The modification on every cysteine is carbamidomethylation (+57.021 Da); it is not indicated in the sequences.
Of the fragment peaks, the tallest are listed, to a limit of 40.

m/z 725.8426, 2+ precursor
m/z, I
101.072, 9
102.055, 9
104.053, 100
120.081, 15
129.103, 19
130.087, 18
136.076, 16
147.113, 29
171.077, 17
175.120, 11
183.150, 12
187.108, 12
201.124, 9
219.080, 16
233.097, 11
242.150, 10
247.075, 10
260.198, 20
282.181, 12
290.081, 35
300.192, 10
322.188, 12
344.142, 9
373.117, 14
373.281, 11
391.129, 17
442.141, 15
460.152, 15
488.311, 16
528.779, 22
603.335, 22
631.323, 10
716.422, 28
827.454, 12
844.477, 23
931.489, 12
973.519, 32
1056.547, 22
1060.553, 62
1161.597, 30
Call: [Carbamyl]-DMTSEQLDDILK - 99%
Mods: carbamylation on the N-terminus
Theoretical neutral mass: 1449.6657 Da
Matched intensity: 69%
Bond coverage: 10 of 11
Protein match: Sodium/potassium-transporting ATPase subunit alpha-1 (ATP1A1, P05023)
Position in protein: 672-683
Species: Homo sapiens
Order not shown by the fragments: D1-M2
Annotation: 147.113: y1 +K, 260.198: y2 +L, 373.281: y3 +I, 488.311: y4 +D, 603.335: y5 +D, 716.422: y6 +L, 844.477: y7 +Q, 973.519: y8 +E, 1060.553: y9 +S, 1161.597: y10 +T, 290.081: b2 +[Carbamyl]-DM, 391.129: b3 +T, 129.103: y1-H2O, 130.087: y1-NH3, 827.454: y7-NH3, 373.117: b3-H2O, 460.152: b4-H2O, 233.097: int(MT), 242.150: int(QL), 101.072: imm(Q), 102.055: imm(E), 104.053: imm(M)

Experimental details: Species sampled: Homo sapiens. Recorded for this sample: material: cell line; strain: IGROV1. Proteolysis: trypsin. Fragmentation mode: HCD.